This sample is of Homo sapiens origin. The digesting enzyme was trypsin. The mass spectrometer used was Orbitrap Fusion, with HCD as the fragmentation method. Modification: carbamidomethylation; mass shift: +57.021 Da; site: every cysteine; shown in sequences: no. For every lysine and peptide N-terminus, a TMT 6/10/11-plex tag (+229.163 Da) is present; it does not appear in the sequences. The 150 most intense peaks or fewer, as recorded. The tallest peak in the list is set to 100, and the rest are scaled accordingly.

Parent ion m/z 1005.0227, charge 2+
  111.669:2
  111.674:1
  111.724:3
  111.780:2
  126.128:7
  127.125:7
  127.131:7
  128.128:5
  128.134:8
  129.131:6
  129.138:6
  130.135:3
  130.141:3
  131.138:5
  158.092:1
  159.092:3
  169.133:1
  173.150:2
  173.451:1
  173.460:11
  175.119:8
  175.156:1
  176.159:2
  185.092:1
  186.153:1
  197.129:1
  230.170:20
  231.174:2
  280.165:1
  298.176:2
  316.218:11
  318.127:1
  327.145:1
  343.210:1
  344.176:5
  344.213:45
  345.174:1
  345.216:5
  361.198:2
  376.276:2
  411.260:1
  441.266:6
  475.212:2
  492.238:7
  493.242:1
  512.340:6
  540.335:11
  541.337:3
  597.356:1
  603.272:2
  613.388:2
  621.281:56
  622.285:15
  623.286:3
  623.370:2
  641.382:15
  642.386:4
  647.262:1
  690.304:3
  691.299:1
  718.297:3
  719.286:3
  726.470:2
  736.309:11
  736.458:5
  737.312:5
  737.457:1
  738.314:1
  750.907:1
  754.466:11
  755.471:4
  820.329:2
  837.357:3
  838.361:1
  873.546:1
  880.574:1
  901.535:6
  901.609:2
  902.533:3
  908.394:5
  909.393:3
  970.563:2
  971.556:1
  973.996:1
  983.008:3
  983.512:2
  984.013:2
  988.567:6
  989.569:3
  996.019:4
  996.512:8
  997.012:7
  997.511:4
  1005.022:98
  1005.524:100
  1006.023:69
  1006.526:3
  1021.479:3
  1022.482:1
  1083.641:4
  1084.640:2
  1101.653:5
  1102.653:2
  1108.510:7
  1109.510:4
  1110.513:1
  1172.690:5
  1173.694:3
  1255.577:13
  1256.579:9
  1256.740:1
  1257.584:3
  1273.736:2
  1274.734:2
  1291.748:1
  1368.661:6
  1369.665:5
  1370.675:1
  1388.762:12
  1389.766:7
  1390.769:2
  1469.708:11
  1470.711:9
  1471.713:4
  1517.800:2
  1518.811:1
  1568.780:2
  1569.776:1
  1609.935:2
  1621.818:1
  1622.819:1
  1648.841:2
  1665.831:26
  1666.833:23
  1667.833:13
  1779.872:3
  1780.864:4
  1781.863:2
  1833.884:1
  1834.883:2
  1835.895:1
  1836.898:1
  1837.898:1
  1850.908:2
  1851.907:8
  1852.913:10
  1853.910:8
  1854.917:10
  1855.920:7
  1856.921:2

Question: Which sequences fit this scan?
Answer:
  NPVTIFSLATN[Deamidated]EMWR (99%)

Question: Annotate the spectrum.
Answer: reporter 126.128, reporter 127.125, reporter 127.131, reporter 128.128, reporter 128.134, reporter 129.131, reporter 129.138, reporter 130.135, reporter 130.141, reporter 131.138, y1-NH3 158.092, immonium W 159.092, internal-PV-CO 169.133, y1 175.119, internal-PV 197.129, tag ion 230.170, tag ion 13C 231.174, internal-PVT-H2O 280.165, internal-PVT 298.176, a1 316.218, internal-MW 318.127, y2-NH3 344.176, b1 344.213, b1 13C 345.216, y2 361.198, internal-PVTI 411.260, b2 441.266, y3-NH3 475.212, y3 492.238, y3 13C 493.242, a3 512.340, b3 540.335, b3 13C 541.337, y4-H2O 603.272, a4 613.388, y4 621.281, y4 13C 622.285, y4 13C2 623.286, b4-H2O 623.370, b4 641.382, b4 13C 642.386, y5-H2O 718.297, y5-NH3 719.286, a5 726.470, y5 736.309, b5-H2O 736.458, y5 13C 737.312, b5-H2O 13C 737.457, y5 13C2 738.314, b5 754.466, b5 13C 755.471, y6-NH3 820.329, y6 837.357, y6 13C 838.361, a6 873.546, b6 901.535, b6 13C 902.533, y7 908.394, y7 13C 909.393, b7-H2O 970.563, b7 988.567, b7 13C 989.569, prec-H2O^2 996.019, prec-NH3^2 996.512, prec-NH3^2 13C 997.012, prec-NH3^2 13C2 997.511, prec^2 1005.022, prec^2 13C 1005.524, prec^2 13C2 1006.023, prec^2 13C3 1006.526, y8 1021.479, y8 13C 1022.482, b8-H2O 1083.641, b8-H2O 13C 1084.640, b8 1101.653, b8 13C 1102.653, y9 1108.510, y9 13C 1109.510, y9 13C2 1110.513, b9 1172.690, b9 13C 1173.694, y10 1255.577, y10 13C 1256.579, y10 13C2 1257.584, b10 1273.736, b10 13C 1274.734, y11 1368.661, y11 13C 1369.665, y11 13C2 1370.675, b11 1388.762, b11 13C 1389.766, b11 13C2 1390.769, y12 1469.708, y12 13C 1470.711, y12 13C2 1471.713, b12 1517.800, b12 13C 1518.811, y13 1568.780, y13 13C 1569.776, b13 1648.841, y14 1665.831, y14 13C 1666.833, y14 13C2 1667.833

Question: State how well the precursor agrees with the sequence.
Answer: The m/z should be 1005.0218 in theory, so the error is +0.9 ppm.